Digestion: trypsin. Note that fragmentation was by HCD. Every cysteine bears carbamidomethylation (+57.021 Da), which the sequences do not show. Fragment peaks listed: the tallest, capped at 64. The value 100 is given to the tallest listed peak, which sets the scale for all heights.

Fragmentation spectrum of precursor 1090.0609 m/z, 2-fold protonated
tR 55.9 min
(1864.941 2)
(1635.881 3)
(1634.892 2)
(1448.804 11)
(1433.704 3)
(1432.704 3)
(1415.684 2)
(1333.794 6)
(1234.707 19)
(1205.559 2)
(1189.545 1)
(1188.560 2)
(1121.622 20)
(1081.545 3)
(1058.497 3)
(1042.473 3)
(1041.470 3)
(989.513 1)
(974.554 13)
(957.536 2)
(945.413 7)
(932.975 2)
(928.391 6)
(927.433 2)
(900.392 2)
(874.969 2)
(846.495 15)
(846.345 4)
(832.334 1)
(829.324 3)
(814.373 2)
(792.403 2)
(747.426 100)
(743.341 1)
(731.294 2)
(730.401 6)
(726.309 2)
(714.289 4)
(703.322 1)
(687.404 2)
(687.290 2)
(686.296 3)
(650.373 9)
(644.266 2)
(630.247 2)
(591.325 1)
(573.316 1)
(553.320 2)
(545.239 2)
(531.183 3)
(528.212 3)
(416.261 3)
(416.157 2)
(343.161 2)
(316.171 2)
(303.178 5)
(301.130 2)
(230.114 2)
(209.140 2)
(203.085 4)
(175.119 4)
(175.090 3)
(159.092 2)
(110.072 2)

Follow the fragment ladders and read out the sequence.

With m/z 1090.0609 and charge 2+, the precursor has a neutral mass of 2178.107 Da.

Beginning at water plus a proton (19.018), read the y ions from the C-terminus:
y1 175.119: +156.101 = R
y2 303.178: +128.059 = Q
y3 416.261: +113.083 = L/I
y4 553.320: +137.059 = H
y5 650.373: +97.053 = P
y6 747.426: +97.053 = P
y7 846.495: +99.069 = V
y8 974.554: +128.059 = Q
y9 1121.622: +147.068 = F
y10 1234.707: +113.085 = L/I
y12 1448.804: +214.097 = tentatively D + V, order unknown
y13 1634.892: +186.088 = W
How far from the last y ion to MH+? 544.22 = an open gap

The b ions, taken from the N-terminus, build up from a proton (1.007):
b2 203.085: +202.078 = tentatively A + M, or D + S, or T + T, order unknown
b3 316.171: +113.086 = L/I
b5 545.239: +229.068 = tentatively D + N, order unknown
b7 846.345: +301.106 = tentatively D + W, order unknown
b8 945.413: +99.068 = V
b9 1058.497: +113.084 = L/I
b10 1205.559: +147.062 = F
b12 1432.704: +227.145 = tentatively A + R, or K + V, or L/I + N, or Q + V, order unknown

Joining the ladders at b 846.345 and y 1448.804: 115.03 = D

From these steps alone: [202.078 Da]L[229.068 Da]WDVLFQVPPHLQR. Mass does not tell L from I, so L stands for either.

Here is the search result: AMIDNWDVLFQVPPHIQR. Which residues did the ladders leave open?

The gap of 202.078 is AM, calculated 202.078.
The gap of 229.068 is DN, calculated 229.070.
Its calculated mass is 2178.104 Da, and the precursor gives 2178.107.

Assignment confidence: 99%
Ion assignments: immonium H 110.07, immonium W 159.09, a2 175.09, y1 175.12, b2 203.09, internal-NW 301.13, y2 303.18, b3 316.17, internal-IDN 343.16, internal-DNW 416.16, y3 416.26, b5-NH3 528.21, internal-DNWD 531.18, b5 545.24, y4 553.32, internal-PPHIQ 573.32, y5 650.37, b6-NH3 714.29, y6-NH3 730.40, y6 747.43, b7-NH3 829.32, b7 846.35, y7 846.50, y14 2+ 874.97, b8-NH3 928.39, b8 945.41, y8 974.55, b9-NH3 1041.47, b9-NH3 iso1 1042.47, b9 1058.50, precursor-NH3 2+ 1081.55, y9 1121.62, b10 1205.56, y10 1234.71, b12 1432.70, b12 iso1 1433.70, y12 1448.80, y13 1634.89, y13 iso1 1635.88